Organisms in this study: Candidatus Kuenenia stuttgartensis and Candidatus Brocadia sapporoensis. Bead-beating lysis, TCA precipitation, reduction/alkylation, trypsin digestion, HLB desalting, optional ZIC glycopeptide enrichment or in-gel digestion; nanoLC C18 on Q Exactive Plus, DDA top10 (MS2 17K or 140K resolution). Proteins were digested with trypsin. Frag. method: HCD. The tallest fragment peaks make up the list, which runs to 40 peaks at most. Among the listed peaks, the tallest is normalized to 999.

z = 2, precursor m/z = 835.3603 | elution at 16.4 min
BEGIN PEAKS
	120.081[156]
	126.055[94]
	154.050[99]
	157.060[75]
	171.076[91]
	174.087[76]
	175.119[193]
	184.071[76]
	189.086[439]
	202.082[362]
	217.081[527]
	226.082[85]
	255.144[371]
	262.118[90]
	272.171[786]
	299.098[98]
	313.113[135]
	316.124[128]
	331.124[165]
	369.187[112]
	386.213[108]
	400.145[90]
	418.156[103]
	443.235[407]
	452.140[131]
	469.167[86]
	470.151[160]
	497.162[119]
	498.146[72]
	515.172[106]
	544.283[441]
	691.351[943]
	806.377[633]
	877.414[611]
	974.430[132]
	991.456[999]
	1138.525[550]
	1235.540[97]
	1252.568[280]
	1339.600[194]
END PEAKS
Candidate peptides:
1. SENSNFNADFTGNPR	99%
Modified residues: none | Calculated monoisotopic mass: 1668.7128 Da | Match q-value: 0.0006 | Taxon: Kuenenia stuttgartiensis | Order not fixed by the main ion series: S1-E2
Fragment assignments: {"120.081": "Imm-F", "174.087": "internal NS-CO", "175.119": "y1", "184.071": "internal NS-H2O", "189.086": "a2", "202.082": "internal NS", "217.081": "b2", "255.144": "y2-NH3", "262.118": "internal NF", "272.171": "y2", "313.113": "b3-H2O", "316.124": "internal NSN", "331.124": "b3", "369.187": "y3-NH3", "386.213": "y3", "400.145": "b4-H2O", "418.156": "b4", "443.235": "y4", "515.172": "b5-NH3", "544.283": "y5", "691.351": "y6", "806.377": "y7", "877.414": "y8", "974.430": "y9-NH3", "991.456": "y9", "1138.525": "y10", "1235.540": "y11-NH3", "1252.568": "y11", "1339.600": "y12"}